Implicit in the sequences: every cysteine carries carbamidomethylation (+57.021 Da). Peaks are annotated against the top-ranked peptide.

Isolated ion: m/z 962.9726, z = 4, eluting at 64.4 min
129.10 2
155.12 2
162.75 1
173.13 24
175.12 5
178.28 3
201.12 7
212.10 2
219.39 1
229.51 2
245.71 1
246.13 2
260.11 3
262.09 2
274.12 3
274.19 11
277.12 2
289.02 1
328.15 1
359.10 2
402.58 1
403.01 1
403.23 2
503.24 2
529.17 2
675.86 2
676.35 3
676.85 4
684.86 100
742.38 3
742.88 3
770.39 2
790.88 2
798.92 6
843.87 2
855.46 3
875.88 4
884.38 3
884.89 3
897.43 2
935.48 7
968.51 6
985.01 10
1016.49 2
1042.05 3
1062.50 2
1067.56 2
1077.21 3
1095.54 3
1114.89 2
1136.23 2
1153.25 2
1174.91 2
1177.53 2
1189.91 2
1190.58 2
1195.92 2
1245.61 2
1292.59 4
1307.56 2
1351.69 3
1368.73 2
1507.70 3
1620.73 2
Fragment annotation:
y12^2+: 684.86
a2: 173.13
y2: 274.19
y17^2+: 985.01
y16^2+: 935.48
b2: 201.12
y8-17: 968.51
y14^2+: 798.92
y1: 175.12
y12-17^2+ isotope: 676.85
b11: 1292.59
b15-17^2+: 875.88
b15^2+ isotope: 884.89
y13^2+ isotope: 742.88
y12-17^2+: 676.35
y15^2+: 855.46
y13^2+: 742.38
y12-17: 1351.69
internal VC: 260.11
b15^2+: 884.38
internal CL: 274.12
internal CL-28: 246.13
b14: 1620.73
y12: 1368.73
y12-18^2+: 675.86
internal PN: 212.10
b9: 1016.49
y3: 403.23
internal FE: 277.12
internal NM(+15.99): 262.09
Peptide: TVEDNGMLRFEVDNM(+15.99)IVCLIDPNTAPLSEREVR
Posterior probability: 90%
Modified residues: oxidation on M15
Theoretical neutral mass: 3847.8543 Da
Precursor error: +1.8 ppm
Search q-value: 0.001
Precursor neutral mass: 3847.861 Da

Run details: Proteolytic enzyme: trypsin. Tandem mass spectra were obtained on Q Exactive.